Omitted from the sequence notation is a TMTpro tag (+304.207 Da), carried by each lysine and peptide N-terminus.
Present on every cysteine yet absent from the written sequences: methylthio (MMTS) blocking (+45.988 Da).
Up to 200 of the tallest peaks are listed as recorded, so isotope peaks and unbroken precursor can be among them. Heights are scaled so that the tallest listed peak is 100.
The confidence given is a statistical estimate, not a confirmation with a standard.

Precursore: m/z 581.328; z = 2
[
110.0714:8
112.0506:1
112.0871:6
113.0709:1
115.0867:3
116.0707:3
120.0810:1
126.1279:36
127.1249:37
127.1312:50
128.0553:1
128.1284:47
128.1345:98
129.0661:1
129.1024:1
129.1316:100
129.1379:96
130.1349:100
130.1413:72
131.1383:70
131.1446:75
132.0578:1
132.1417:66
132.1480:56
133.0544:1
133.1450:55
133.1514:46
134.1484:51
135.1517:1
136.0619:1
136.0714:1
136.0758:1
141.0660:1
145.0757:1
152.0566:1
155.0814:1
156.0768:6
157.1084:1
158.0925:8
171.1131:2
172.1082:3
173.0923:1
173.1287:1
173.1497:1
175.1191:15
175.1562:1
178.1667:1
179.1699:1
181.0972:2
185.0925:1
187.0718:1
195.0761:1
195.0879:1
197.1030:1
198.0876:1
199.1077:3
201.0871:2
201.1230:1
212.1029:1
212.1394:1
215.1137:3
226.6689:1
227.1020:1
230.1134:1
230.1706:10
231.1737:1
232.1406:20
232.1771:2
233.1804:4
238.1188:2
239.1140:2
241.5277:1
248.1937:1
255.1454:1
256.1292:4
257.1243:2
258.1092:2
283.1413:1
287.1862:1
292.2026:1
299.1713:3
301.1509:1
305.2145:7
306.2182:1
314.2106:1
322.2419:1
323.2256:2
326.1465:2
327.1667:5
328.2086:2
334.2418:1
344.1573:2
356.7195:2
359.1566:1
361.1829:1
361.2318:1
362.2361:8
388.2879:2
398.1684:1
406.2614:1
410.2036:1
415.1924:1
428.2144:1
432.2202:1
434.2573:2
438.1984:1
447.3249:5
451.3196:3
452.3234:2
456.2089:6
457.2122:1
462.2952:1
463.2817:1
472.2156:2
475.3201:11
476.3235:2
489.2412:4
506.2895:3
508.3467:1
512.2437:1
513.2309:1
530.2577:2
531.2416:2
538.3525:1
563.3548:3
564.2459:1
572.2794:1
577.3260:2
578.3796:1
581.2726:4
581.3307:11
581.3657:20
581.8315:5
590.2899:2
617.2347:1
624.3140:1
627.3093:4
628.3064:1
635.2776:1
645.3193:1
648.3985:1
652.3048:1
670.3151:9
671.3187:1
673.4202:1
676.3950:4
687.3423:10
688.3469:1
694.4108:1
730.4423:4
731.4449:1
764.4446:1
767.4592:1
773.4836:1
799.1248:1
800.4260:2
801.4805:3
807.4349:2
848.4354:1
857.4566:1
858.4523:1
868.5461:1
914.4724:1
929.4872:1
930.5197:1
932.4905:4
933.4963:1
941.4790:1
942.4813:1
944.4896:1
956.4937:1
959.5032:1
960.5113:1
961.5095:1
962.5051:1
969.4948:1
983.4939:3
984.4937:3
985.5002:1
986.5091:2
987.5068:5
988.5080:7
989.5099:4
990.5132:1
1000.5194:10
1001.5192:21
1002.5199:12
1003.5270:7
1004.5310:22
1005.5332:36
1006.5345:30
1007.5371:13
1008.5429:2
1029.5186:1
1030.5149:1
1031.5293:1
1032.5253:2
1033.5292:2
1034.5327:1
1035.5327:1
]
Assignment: GLPTGAEGR
Estimated confidence: 0.99
Mods: only the fixed ones
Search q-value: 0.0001
Source protein: Interleukin enhancer-binding factor 3 (ILF3, Q12906)
Taxon: Homo sapiens
Observed mass: 1160.641 Da
Specificity: one end was not made by the enzyme
Peak assignments:
112.09: imm R-NH3
126.13: reporter ion
127.12: reporter ion
127.13: reporter ion
128.13: reporter ion
128.13: reporter ion
129.13: reporter ion
129.14: reporter ion
130.13: reporter ion
130.14: reporter ion
131.14: reporter ion
131.14: reporter ion
132.14: reporter ion
132.15: reporter ion
133.15: reporter ion
133.15: reporter ion
134.15: reporter ion
135.15: reporter ion
157.11: y1-H2O
158.09: y1-NH3
175.12: y1
212.10: internal TGA-H2O
215.11: y2-NH3
230.11: internal TGA
232.14: y2
238.12: internal PTG-H2O
256.13: internal PTG
258.11: internal GAE
305.21: cleaved tag
306.22: cleaved tag+i
327.17: internal PTGA
334.24: a1
344.16: y3-NH3
359.16: internal TGAE
361.18: y3
362.24: b1
415.19: y4-NH3
432.22: y4
447.32: a2
456.21: internal PTGAE
457.21: internal PTGAE+i
472.22: y5-NH3
475.32: b2
476.32: b2+i
489.24: y5
513.23: internal PTGAEG
572.28: y6-H2O
581.33: parent(2+)
581.83: parent(2+)+i
590.29: y6
670.32: y7-NH3
671.32: y7-NH3+i
673.42: b4
687.34: y7
688.35: y7+i
730.44: b5
731.44: b5+i
773.48: a6
800.43: y8
801.48: b6
930.52: b7

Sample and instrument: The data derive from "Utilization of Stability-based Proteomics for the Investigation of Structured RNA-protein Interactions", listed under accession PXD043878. Organism: Homo sapiens. Conditions of this sample: strain: LNCaP; material: nuclear lysate. Protein cleavage by trypsin. Spectra were recorded on Orbitrap Exploris 480 using HCD fragmentation.